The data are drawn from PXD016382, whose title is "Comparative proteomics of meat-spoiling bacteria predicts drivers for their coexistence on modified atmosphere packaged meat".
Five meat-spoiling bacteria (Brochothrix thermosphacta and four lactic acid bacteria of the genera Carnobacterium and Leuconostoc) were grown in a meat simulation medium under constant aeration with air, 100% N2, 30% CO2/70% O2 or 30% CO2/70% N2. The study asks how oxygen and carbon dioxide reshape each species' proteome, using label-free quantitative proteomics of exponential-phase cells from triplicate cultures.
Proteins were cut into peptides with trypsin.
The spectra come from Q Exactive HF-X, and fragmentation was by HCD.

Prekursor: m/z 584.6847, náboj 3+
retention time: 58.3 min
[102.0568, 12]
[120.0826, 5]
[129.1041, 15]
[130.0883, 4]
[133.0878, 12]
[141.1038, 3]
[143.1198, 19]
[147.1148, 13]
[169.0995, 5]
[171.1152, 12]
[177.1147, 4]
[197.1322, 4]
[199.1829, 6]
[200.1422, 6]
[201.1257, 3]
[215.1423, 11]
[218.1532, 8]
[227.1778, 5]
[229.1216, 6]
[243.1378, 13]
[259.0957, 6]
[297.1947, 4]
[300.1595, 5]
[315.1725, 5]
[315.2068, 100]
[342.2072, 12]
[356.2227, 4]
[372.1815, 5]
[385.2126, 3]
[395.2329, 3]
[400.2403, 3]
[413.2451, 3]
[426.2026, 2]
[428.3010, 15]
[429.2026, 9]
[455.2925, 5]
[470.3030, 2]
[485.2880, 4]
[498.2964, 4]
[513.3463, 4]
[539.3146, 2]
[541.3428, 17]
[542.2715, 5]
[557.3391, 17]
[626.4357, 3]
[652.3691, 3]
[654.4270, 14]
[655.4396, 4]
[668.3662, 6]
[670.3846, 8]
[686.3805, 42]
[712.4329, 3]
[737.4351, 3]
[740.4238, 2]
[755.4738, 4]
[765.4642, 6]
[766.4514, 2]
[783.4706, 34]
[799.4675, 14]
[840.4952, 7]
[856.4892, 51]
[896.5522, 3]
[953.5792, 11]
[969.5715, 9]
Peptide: AKDLLLEIGLEEIPAK
Confidence: confident
Modifications: none
Chemical formula: C80H138N18O25
Theoretical neutral mass: 1751.0081 Da
Precursor error: +13.8 ppm
Cleavages seen: 12 of 15
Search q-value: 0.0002
Protein: Glycine--tRNA ligase beta subunit (glyS, A0AAW9K0B3)
Order taken from the database: A1-K2, E12-I13
Explained peaks:
m/z 102.0568: imm E
m/z 129.1041: y1-18
m/z 130.0883: y1-17
m/z 141.1038: PA-28 internal
m/z 143.1198: IG-28 internal
m/z 147.1148: y1
m/z 169.0995: PA internal
m/z 171.1152: IG internal
m/z 199.1829: LL-28 internal
m/z 200.1422: b2
m/z 201.1257: y2-17
m/z 215.1423: LE-28 internal
m/z 218.1532: y2
m/z 227.1778: LL internal
m/z 229.1216: DL internal
m/z 243.1378: LE internal
m/z 259.0957: EE internal
m/z 297.1947: y3-18
m/z 300.1595: EIG internal
m/z 315.1725: b3
m/z 315.2068: y3
m/z 342.2072: DLL internal
m/z 356.2227: LLE internal
m/z 372.1815: LEE internal
m/z 400.2403: y7(2+)
m/z 413.2451: LEIG internal
m/z 429.2026: GLEE internal
m/z 455.2925: DLLL internal
m/z 470.3030: KDLL internal
m/z 485.2880: y9(2+)
m/z 513.3463: a5
m/z 541.3428: b5
m/z 557.3391: y5
m/z 626.4357: a6
m/z 654.4270: b6
m/z 668.3662: y6-18
m/z 686.3805: y6
m/z 755.4738: a7
m/z 765.4642: b7-18
m/z 766.4514: b7-17
m/z 783.4706: b7
m/z 799.4675: y7
m/z 856.4892: y8
m/z 896.5522: b8
m/z 953.5792: b9
m/z 969.5715: y9